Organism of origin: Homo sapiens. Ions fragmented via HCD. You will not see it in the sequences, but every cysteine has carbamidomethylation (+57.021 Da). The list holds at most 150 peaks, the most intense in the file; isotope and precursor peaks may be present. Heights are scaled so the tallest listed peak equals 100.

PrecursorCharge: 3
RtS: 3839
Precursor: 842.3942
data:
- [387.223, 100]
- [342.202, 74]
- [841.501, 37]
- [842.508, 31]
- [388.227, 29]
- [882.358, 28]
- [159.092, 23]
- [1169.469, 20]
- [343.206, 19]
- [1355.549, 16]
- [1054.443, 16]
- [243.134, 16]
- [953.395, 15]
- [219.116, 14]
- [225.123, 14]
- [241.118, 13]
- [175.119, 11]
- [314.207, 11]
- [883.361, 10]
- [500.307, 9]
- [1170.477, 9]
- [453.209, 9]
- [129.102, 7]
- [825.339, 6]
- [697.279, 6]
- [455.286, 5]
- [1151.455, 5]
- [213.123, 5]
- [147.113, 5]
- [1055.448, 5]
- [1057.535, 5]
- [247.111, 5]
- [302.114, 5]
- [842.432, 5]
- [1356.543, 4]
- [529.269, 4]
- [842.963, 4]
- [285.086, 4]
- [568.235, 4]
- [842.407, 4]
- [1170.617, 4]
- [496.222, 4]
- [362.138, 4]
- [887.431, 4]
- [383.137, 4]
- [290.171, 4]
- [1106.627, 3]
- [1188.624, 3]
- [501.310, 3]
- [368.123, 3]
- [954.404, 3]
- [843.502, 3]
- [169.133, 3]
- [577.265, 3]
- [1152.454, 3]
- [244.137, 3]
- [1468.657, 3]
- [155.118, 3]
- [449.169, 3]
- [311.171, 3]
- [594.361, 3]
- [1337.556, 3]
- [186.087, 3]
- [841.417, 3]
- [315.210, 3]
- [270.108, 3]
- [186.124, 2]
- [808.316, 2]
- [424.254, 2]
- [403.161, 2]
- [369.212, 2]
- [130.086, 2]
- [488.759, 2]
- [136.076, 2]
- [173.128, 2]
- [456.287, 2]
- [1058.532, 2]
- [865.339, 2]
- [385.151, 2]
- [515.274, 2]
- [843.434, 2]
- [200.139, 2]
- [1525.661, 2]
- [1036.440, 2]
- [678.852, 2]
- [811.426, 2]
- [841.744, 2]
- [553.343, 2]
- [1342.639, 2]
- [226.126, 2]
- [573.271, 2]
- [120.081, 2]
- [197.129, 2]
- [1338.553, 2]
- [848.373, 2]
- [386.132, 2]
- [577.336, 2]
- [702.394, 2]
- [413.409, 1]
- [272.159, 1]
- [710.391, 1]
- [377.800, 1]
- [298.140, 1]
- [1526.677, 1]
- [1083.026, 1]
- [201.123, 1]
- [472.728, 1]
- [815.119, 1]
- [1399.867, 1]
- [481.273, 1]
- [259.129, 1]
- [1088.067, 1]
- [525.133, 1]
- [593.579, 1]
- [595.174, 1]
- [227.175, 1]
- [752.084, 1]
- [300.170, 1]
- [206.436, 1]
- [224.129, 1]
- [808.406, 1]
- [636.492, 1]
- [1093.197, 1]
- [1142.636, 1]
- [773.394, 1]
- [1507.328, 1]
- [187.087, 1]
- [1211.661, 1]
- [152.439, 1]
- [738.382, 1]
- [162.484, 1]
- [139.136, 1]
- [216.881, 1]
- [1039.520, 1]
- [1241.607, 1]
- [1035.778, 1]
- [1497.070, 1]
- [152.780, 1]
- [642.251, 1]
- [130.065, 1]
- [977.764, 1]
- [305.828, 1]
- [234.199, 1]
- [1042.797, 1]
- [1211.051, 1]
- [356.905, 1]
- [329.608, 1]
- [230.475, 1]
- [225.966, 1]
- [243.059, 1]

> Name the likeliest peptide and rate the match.
M(ox)VDSKPVNLGLWDTAGQEDYDR
P(correct): 99%

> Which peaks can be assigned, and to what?
175.119 is y1; 453.209 is y3; 568.235 is y4; 697.279 is y5; 825.339 is y6; 882.358 is y7; 953.395 is y8; 1054.443 is y9; 1169.469 is y10; 1355.549 is y11; 1525.661 is y13; 247.111 is b2; 362.138 is b3; 449.169 is b4; 577.265 is b5; 887.431 is b8; 1057.535 is b10; 529.269 is b10^2; 1170.617 is b11; 678.852 is b12^2; 808.316 is y6-17; 865.339 is y7-17; 1036.440 is y9-18; 1151.455 is y10-18; 298.140 is b3-64; 1039.520 is b10-18; 1106.627 is b11-64; 219.116 is a2; 311.171 is int PVN; 385.151 is int WDT-18; 403.161 is int WDT; 424.254 is int PVNL; 481.273 is int PVNLG; 594.361 is int PVNLGL; 136.076 is imm Y; 159.092 is imm W; 883.361 is y7 isotope; 954.404 is y8 isotope; 1055.448 is y9 isotope; 1058.532 is b10 isotope; 1152.454 is y10-18 isotope; 1170.477 is y10 isotope; 1356.543 is y11 isotope